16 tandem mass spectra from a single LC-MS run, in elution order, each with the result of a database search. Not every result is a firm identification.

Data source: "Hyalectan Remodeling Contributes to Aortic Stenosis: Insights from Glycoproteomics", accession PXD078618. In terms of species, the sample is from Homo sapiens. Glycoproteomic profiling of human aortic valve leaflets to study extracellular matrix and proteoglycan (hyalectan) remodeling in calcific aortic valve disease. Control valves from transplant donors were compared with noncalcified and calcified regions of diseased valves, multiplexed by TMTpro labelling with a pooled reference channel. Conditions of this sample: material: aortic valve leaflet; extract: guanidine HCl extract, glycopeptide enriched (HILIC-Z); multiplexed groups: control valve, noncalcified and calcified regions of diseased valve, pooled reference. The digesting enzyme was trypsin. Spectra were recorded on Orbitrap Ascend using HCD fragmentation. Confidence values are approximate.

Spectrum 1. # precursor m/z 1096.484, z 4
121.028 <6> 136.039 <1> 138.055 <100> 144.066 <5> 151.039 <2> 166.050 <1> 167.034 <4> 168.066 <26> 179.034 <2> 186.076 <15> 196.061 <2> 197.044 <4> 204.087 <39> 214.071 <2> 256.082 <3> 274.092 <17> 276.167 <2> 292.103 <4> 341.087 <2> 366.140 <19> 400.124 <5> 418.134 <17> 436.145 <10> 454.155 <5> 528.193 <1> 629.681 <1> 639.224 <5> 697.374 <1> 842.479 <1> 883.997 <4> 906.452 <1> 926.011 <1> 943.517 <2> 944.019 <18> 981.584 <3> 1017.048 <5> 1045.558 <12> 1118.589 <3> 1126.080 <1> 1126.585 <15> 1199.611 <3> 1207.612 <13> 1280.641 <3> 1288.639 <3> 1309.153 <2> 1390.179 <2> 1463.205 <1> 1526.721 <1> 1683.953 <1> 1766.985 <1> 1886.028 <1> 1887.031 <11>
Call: (tmtpro)-K(tmtpro)EDALNETR carrying about 2699 Da of N-glycan of unsettled composition
Probability: 90%
Peak assignments:
138.055	HexNAc fragment oxonium
144.066	HexNAc fragment oxonium
168.066	HexNAc-2H2O oxonium
186.076	HexNAc-H2O oxonium
204.087	HexNAc oxonium
274.092	NeuAc-H2O oxonium
276.167	y2
292.103	NeuAc oxonium
366.140	HexHexNAc oxonium
528.193	Hex2HexNAc oxonium
629.681	Y1^3
697.374	Y2^3
842.479	Y0^2
944.019	Y1^2
981.584	b3
1045.558	Y2^2
1126.585	Y3^2
1207.612	Y4^2
1288.639	Y5^2
1683.953	Y0
1887.031	Y1

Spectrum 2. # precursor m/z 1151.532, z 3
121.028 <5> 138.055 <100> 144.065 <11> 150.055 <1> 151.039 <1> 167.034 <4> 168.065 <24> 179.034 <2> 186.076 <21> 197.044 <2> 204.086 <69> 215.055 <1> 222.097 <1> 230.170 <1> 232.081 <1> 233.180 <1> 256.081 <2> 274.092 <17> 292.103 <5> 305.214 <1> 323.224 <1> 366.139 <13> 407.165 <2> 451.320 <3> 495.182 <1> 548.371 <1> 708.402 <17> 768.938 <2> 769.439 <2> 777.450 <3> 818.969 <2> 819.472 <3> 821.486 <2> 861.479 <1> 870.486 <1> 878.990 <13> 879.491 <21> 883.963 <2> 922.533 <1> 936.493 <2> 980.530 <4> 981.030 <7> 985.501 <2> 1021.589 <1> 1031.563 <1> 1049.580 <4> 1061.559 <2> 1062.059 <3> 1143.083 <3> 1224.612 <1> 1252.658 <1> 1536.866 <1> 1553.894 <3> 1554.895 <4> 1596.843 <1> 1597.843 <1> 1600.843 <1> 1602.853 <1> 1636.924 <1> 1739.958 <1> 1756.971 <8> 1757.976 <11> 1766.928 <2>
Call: (tmtpro)-GGNVTLPC(cam)K(tmtpro) carrying about 1899 Da of N-glycan of unsettled composition
Probability: 90%
Peak assignments:
138.055	HexNAc fragment oxonium
144.065	HexNAc fragment oxonium
168.065	HexNAc-2H2O oxonium
186.076	HexNAc-H2O oxonium
204.086	HexNAc oxonium
305.214	whole tag
366.139	HexHexNAc oxonium
451.320	y1
708.402	y3
777.450	Y0^2
821.486	y4
878.990	Y1^2
879.491	Y1^2 isotope
922.533	y5
980.530	Y2^2
981.030	Y2^2 isotope
1061.559	Y3^2
1062.059	Y3^2 isotope
1553.894	Y0
1554.895	Y0 isotope
1756.971	Y1
1757.976	Y1 isotope

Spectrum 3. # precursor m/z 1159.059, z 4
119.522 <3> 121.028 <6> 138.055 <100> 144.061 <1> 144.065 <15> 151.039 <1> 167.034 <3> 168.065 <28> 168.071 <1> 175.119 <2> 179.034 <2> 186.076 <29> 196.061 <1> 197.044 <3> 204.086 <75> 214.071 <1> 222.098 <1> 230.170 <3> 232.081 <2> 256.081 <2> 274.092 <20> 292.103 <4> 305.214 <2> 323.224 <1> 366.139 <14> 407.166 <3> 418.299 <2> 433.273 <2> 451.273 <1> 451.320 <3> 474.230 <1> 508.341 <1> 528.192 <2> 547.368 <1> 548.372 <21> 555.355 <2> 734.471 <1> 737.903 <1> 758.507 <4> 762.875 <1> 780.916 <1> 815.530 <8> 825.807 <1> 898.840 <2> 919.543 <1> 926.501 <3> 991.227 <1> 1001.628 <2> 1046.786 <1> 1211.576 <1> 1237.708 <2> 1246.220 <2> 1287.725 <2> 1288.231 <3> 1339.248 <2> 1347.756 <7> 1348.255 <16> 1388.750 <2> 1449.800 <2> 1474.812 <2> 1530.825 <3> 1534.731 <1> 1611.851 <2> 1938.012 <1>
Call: (tmtpro)-LHINHNNLTESVGPLPK(tmtpro) carrying about 2142 Da of N-glycan of unsettled composition
Probability: 90%
Peak assignments:
138.055	HexNAc fragment oxonium
144.065	HexNAc fragment oxonium
168.065	HexNAc-2H2O oxonium
186.076	HexNAc-H2O oxonium
204.086	HexNAc oxonium
274.092	NeuAc-H2O oxonium
292.103	NeuAc oxonium
305.214	whole tag
366.139	HexHexNAc oxonium
418.299	b1
451.273	b5-H2O^2
451.320	y1
528.192	Hex2HexNAc oxonium
548.372	y2
555.355	b2
758.507	y4
780.916	b11-NH3^2
815.530	y5
898.840	Y1^3
919.543	b5
1001.628	y7
1246.220	Y0^2
1347.756	Y1^2
1348.255	Y1^2 isotope

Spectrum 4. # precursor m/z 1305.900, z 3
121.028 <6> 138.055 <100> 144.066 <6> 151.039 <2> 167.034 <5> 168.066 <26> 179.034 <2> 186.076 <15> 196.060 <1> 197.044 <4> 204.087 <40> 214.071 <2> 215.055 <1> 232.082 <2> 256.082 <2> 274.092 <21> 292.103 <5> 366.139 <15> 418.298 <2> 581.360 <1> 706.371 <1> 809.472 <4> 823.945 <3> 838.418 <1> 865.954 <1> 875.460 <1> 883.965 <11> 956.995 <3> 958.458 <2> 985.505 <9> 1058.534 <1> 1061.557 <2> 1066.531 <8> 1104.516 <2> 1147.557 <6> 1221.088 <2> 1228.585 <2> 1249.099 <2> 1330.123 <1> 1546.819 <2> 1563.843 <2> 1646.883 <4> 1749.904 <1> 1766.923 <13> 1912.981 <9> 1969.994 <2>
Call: no confident match

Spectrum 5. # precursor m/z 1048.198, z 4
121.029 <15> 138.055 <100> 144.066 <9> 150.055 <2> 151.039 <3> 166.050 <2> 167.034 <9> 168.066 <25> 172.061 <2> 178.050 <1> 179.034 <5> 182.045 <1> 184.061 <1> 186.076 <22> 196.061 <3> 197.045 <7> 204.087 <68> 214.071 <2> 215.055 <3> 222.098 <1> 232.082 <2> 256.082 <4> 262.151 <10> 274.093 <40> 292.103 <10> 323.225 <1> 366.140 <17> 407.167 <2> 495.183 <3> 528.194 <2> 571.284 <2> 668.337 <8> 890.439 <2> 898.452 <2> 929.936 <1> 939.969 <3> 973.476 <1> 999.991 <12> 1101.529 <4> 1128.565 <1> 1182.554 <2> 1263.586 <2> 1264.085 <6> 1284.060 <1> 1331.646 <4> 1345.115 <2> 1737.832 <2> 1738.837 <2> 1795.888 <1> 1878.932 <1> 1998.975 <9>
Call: (tmtpro)-FENQTGFPPPDSR plus an N-glycan near 2394 Da; its composition is open
Probability: 90%
Peak assignments:
138.055	HexNAc fragment oxonium
144.066	HexNAc fragment oxonium
168.066	HexNAc-2H2O oxonium
186.076	HexNAc-H2O oxonium
204.087	HexNAc oxonium
262.151	y2
366.140	HexHexNAc oxonium
528.194	Hex2HexNAc oxonium
571.284	y5
668.337	y6
898.452	Y0^2
973.476	y9
999.991	Y1^2
1101.529	y10
1128.565	b7
1182.554	Y3^2
1263.586	Y4^2
1264.085	Y4^2 isotope
1795.888	Y0
1998.975	Y1

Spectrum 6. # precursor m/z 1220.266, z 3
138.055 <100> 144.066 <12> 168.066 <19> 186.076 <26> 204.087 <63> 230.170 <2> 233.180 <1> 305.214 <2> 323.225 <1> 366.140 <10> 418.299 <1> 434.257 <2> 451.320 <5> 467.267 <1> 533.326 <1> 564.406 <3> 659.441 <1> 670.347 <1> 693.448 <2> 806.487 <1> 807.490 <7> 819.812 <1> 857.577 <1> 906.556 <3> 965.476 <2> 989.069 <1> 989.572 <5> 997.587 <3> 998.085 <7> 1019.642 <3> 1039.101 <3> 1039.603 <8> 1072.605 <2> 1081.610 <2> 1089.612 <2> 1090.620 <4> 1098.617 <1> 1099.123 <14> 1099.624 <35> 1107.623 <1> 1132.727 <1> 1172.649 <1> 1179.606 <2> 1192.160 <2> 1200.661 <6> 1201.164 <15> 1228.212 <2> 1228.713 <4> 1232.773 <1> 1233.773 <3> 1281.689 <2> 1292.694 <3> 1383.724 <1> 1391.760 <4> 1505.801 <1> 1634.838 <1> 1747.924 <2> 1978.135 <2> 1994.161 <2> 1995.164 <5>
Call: (tmtpro)-EVNDTLLVNELK(tmtpro) carrying about 1664 Da of N-glycan of unsettled composition
Probability: 90%
Peak assignments:
138.055	HexNAc fragment oxonium
144.066	HexNAc fragment oxonium
168.066	HexNAc-2H2O oxonium
186.076	HexNAc-H2O oxonium
204.087	HexNAc oxonium
305.214	whole tag
366.140	HexHexNAc oxonium
434.257	b1
451.320	y1
533.326	b2
564.406	y2
693.448	y3
807.490	y4
906.556	y5
998.085	Y0^2
1019.642	y6
1089.612	b7
1099.624	Y1^2
1132.727	y7
1201.164	Y2^2
1233.773	y8
1995.164	Y0

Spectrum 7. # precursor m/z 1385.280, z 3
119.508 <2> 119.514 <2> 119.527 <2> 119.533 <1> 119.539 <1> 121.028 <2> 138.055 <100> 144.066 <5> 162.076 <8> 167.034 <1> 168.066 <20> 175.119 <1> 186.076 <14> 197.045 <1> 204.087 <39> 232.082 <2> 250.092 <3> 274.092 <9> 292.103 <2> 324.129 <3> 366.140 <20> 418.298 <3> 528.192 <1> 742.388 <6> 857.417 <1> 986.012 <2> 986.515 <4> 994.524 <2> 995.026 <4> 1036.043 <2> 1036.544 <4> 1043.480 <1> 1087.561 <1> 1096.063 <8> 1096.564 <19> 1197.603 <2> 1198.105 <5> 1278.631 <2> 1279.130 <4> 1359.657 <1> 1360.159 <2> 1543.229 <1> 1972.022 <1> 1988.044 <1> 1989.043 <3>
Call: (tmtpro)-LANLTQGEDQYYLR with an N-glycan of about 2165 Da, composition not settled, taking the precursor as the M+1 isotope peak
Probability: 90%
Peak assignments:
138.055	HexNAc fragment oxonium
144.066	HexNAc fragment oxonium
168.066	HexNAc-2H2O oxonium
175.119	y1
186.076	HexNAc-H2O oxonium
204.087	HexNAc oxonium
274.092	NeuAc-H2O oxonium
292.103	NeuAc oxonium
366.140	HexHexNAc oxonium
418.298	b1
528.192	Hex2HexNAc oxonium
742.388	y5
857.417	y6
994.524	Y0^2
995.026	Y0^2 isotope
1043.480	y8
1096.063	Y1^2
1096.564	Y1^2 isotope
1197.603	Y2^2
1198.105	Y2^2 isotope
1278.631	Y3^2
1279.130	Y3^2 isotope
1359.657	Y4^2
1360.159	Y4^2 isotope
1988.044	Y0
1989.043	Y0 isotope

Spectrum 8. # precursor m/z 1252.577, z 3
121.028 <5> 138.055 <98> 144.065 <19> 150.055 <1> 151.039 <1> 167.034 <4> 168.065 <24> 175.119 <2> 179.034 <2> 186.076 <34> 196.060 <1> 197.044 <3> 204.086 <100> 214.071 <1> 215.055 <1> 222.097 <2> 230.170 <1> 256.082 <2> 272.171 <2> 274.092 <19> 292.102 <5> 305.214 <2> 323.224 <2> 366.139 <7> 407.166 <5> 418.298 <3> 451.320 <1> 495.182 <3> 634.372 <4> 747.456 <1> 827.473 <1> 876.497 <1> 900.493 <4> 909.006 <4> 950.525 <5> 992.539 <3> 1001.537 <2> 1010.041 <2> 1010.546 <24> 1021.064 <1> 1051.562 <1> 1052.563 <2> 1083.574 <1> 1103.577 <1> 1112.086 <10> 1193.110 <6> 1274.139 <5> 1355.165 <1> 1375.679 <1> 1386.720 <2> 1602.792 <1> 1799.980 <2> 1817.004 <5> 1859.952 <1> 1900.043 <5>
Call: (tmtpro)-ITDIEN(HexNAc5Hex3Fuc1NeuAc1)GSLANIPR
Probability: 90%
Chemical formula: C147[13C]7H256N26[15N]2O78
Theoretical neutral mass: 3754.7102 Da
Peak assignments:
138.055	HexNAc fragment oxonium
144.065	HexNAc fragment oxonium
168.065	HexNAc-2H2O oxonium
175.119	y1
186.076	HexNAc-H2O oxonium
204.086	HexNAc oxonium
272.171	y2
274.092	NeuAc-H2O oxonium
292.102	NeuAc oxonium
305.214	whole tag
366.139	HexHexNAc oxonium
418.298	b1
634.372	b3
747.456	b4
827.473	y8
876.497	b5
909.006	Y0^2
1010.546	Y1^2
1083.574	Y1+Fuc^2
1112.086	Y2^2
1193.110	Y3^2
1274.139	Y4^2
1355.165	Y5^2
1817.004	Y0

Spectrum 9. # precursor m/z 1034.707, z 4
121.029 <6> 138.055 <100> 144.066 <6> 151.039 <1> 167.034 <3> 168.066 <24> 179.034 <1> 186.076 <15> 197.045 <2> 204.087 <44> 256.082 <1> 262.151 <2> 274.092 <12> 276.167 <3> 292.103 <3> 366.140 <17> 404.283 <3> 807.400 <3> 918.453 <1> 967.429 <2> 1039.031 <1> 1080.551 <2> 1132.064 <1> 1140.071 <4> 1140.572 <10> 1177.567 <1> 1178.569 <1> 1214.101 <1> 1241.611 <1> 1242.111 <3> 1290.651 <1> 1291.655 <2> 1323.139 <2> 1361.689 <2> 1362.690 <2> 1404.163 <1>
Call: (tmtpro)-VC(cam)QDC(cam)PLLAPLNDTR with an N-glycan of about 2060 Da, composition not settled
Probability: 90%
Peak assignments:
138.055	HexNAc fragment oxonium
144.066	HexNAc fragment oxonium
168.066	HexNAc-2H2O oxonium
186.076	HexNAc-H2O oxonium
204.087	HexNAc oxonium
274.092	NeuAc-H2O oxonium
276.167	y2
292.103	NeuAc oxonium
366.140	HexHexNAc oxonium
404.283	b1
807.400	b4
967.429	b5
1140.071	Y1^2
1140.572	Y1^2 isotope
1177.567	b7
1178.569	b7 isotope
1241.611	Y2^2
1242.111	Y2^2 isotope
1290.651	b8
1291.655	b8 isotope
1361.689	b9
1362.690	b9 isotope

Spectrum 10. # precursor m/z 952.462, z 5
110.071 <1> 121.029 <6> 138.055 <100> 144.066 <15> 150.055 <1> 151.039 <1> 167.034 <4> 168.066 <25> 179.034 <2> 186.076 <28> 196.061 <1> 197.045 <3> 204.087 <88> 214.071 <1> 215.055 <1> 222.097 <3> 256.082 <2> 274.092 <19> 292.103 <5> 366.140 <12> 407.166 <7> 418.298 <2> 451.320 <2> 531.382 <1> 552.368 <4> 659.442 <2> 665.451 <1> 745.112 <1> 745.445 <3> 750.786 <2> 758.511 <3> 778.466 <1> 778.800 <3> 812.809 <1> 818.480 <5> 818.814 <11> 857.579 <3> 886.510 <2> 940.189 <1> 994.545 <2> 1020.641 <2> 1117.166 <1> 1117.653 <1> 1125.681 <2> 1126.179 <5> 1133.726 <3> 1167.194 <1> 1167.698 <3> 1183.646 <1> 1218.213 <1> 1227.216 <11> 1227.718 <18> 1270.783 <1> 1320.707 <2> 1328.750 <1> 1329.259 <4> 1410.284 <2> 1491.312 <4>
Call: (tmtpro)-LLQVVYLHSNNITK(tmtpro) plus an N-glycan near 2508 Da; its composition is open
Probability: 90%
Peak assignments:
110.071	H immonium
138.055	HexNAc fragment oxonium
144.066	HexNAc fragment oxonium
168.066	HexNAc-2H2O oxonium
186.076	HexNAc-H2O oxonium
204.087	HexNAc oxonium
366.140	HexHexNAc oxonium
418.298	b1
451.320	y1
531.382	b2
552.368	y2
659.442	b3
665.451	y3
750.786	Y0^3
758.511	b4
818.480	Y1^3
818.814	Y1^3 isotope
857.579	b5
940.189	Y3^3
1020.641	b6
1125.681	Y0^2
1126.179	Y0^2 isotope
1133.726	b7
1227.216	Y1^2
1227.718	Y1^2 isotope
1270.783	b8
1328.750	Y2^2
1329.259	Y2^2 isotope

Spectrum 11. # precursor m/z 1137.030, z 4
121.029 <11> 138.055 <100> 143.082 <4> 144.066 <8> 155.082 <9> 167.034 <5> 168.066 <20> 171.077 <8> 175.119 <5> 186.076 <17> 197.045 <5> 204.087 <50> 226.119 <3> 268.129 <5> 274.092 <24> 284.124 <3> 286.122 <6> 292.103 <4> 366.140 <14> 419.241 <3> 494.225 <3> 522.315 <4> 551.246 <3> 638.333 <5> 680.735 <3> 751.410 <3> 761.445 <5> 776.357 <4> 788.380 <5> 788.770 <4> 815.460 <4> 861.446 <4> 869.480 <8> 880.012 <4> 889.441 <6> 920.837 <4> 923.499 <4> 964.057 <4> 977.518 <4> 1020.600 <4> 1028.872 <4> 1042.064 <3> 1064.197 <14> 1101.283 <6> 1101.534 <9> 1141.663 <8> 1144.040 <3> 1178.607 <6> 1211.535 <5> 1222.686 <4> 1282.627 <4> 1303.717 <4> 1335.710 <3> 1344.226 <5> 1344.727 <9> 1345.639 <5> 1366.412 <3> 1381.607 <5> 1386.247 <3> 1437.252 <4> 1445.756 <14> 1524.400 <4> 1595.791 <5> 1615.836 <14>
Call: none found

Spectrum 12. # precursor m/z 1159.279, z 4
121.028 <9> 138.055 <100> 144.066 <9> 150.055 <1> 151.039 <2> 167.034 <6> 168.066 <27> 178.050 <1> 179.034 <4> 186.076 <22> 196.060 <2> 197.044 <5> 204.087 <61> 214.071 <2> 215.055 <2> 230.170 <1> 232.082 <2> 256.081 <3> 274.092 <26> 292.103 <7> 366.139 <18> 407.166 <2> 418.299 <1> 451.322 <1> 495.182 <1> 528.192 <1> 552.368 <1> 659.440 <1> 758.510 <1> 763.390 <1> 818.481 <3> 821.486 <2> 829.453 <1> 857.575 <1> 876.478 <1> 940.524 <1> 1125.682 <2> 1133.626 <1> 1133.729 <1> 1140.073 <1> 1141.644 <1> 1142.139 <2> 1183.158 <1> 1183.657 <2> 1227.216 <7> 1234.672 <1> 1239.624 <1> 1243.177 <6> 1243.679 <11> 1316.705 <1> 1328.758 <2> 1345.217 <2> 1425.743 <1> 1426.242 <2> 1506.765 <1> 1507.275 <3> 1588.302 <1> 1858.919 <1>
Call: no peptide assigned

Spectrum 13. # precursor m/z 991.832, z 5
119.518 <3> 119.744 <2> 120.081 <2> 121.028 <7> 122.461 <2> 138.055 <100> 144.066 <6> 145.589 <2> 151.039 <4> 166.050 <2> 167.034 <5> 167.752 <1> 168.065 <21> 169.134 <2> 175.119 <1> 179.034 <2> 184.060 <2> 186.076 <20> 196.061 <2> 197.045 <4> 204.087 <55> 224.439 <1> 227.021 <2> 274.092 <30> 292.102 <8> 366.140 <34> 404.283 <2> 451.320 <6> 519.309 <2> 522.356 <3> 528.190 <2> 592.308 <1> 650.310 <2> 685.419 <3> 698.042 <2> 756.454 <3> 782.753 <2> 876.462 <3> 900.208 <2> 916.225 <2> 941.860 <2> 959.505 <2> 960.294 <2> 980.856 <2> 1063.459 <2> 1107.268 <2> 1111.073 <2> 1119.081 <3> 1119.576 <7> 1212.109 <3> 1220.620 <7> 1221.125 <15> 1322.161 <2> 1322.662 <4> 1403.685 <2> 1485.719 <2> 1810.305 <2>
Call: (tmtpro)-VDLEDFENNTAYAK(tmtpro) carrying about 2718 Da of N-glycan of unsettled composition
Probability: 90%
Peak assignments:
120.081	F immonium
138.055	HexNAc fragment oxonium
144.066	HexNAc fragment oxonium
168.065	HexNAc-2H2O oxonium
186.076	HexNAc-H2O oxonium
204.087	HexNAc oxonium
366.140	HexHexNAc oxonium
404.283	b1
451.320	y1
519.309	b2
522.356	y2
528.190	Hex2HexNAc oxonium
685.419	y3
756.454	y4
876.462	b5
1119.081	Y0^2
1119.576	Y0^2 isotope
1220.620	Y1^2
1221.125	Y1^2 isotope
1322.161	Y2^2
1322.662	Y2^2 isotope

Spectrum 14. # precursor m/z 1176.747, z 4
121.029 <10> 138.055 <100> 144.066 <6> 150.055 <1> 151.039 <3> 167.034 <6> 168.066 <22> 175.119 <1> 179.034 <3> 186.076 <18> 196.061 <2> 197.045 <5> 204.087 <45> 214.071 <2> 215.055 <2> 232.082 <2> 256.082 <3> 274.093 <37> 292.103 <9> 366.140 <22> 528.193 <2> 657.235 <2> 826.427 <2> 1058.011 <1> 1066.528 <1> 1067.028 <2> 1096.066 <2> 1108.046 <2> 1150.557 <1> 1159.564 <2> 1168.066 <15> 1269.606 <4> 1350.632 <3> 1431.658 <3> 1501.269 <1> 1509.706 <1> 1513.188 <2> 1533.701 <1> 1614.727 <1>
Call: none found

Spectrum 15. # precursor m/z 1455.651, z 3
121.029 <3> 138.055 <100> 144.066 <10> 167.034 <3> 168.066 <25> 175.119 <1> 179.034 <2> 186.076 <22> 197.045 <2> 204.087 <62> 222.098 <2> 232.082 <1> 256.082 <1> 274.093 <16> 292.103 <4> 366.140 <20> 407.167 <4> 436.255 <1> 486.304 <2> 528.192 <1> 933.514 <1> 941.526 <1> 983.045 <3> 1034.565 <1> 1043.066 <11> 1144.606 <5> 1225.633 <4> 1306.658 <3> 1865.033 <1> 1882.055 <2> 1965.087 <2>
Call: (tmtpro)-MIEN(HexNAc6Hex6NeuAc1)GSLSFLPTLR selected as M+1
Probability: 90%
Chemical formula: C173[13C]7H296N26[15N]2O92S
Theoretical neutral mass: 4362.9241 Da
Peak assignments:
138.055	HexNAc fragment oxonium
144.066	HexNAc fragment oxonium
168.066	HexNAc-2H2O oxonium
175.119	y1
186.076	HexNAc-H2O oxonium
204.087	HexNAc oxonium
274.093	NeuAc-H2O oxonium
292.103	NeuAc oxonium
366.140	HexHexNAc oxonium
436.255	b1
486.304	y4
528.192	Hex2HexNAc oxonium
941.526	Y0^2
1043.066	Y1^2
1144.606	Y2^2
1225.633	Y3^2
1306.658	Y4^2
1882.055	Y0

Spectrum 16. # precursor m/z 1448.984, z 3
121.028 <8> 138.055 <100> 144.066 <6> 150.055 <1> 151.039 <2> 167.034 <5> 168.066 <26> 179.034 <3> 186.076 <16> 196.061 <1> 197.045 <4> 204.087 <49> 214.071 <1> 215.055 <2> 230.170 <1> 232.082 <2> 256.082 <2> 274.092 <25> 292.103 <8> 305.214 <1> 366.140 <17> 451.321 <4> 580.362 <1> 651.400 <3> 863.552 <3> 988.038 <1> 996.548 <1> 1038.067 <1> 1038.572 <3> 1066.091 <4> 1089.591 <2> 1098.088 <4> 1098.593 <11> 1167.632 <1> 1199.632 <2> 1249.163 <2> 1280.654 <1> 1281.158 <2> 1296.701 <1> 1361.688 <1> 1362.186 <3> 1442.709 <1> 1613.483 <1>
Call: (tmtpro)-NM(ox)TLFSDLVAEK(tmtpro) carrying about 2353 Da of N-glycan of unsettled composition
Probability: 90%
Peak assignments:
138.055	HexNAc fragment oxonium
144.066	HexNAc fragment oxonium
168.066	HexNAc-2H2O oxonium
186.076	HexNAc-H2O oxonium
204.087	HexNAc oxonium
305.214	whole tag
366.140	HexHexNAc oxonium
451.321	y1
580.362	y2
651.400	y3
863.552	y5
996.548	Y0^2
1098.088	Y1^2
1199.632	Y2^2
1280.654	Y3^2
1281.158	Y3^2 isotope
1361.688	Y4^2
1362.186	Y4^2 isotope
1442.709	Y5^2